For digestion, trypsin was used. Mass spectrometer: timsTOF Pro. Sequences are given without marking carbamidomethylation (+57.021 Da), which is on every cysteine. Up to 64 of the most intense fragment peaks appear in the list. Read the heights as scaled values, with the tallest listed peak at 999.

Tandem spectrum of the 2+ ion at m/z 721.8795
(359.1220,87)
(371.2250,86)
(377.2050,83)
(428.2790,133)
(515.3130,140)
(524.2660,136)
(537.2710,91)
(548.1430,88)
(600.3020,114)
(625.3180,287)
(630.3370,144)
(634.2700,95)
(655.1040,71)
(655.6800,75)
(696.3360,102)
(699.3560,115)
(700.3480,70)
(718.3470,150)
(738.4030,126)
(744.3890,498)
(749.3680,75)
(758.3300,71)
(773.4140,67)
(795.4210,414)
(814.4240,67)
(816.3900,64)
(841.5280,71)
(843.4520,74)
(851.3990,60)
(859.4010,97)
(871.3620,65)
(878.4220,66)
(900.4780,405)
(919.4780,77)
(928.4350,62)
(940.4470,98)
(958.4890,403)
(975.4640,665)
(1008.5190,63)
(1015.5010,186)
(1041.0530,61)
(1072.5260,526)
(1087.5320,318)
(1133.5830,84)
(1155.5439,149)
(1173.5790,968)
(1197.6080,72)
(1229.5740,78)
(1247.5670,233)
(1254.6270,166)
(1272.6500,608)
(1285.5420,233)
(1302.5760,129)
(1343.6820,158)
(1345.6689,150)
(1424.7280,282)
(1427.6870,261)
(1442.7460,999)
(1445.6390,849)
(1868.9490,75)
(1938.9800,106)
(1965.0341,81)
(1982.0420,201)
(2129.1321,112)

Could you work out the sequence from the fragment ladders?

The precursor's neutral mass is 1441.744 Da, given m/z 721.8795 and charge 2+.

We read the y series from the C-terminus, starting from water plus a proton (19.018):
y? 428.2790: +409.2612 = unidentified residues
y? 515.3130: +87.0340 = S
y? 630.3370: +115.0240 = D
y? 744.3890: +114.0520 = N
y? 843.4520: +99.0630 = V
y? 900.4780: +57.0260 = G
y? 1015.5010: +115.0230 = D
y? 1072.5260: +57.0250 = G
y? 1173.5790: +101.0530 = T
y? 1272.6500: +99.0710 = V
y? 1343.6820: +71.0320 = A
Difference between MH+ and the last y ion: 99.07 = V

b series, reading in from the N-terminus, initial value a proton (1.007):
b? 371.2250: +370.2177 = unidentified residues
b? 600.3020: +229.0770 = a gap that could be D + N
b? 699.3560: +99.0540 = V
b? 928.4350: +229.0790 = a gap that could be D + N

Sequence with mass gaps: VAVTGDGVNDS[gap 409.2612].

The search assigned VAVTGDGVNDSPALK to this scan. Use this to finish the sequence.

The gap of 409.2612 is PALK, calculated 409.269.
Its calculated mass is 1441.741 Da, and the precursor gives 1441.744.

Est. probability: 99%
Marked peaks: 428.2790 y4+, 515.3130 y5+, 630.3370 y6+, 744.3890 y7+, 843.4520 y8+, 900.4780 y9+, 1015.5010 y10+, 1072.5260 y11+, 1173.5790 y12+, 1272.6500 y13+, 1343.6820 y14+, 371.2250 b4+, 600.3020 b7+, 699.3560 b8+, 928.4350 b10+, 1155.5439 y12-H2O+, 1254.6270 y13-H2O+, 1442.7460 p+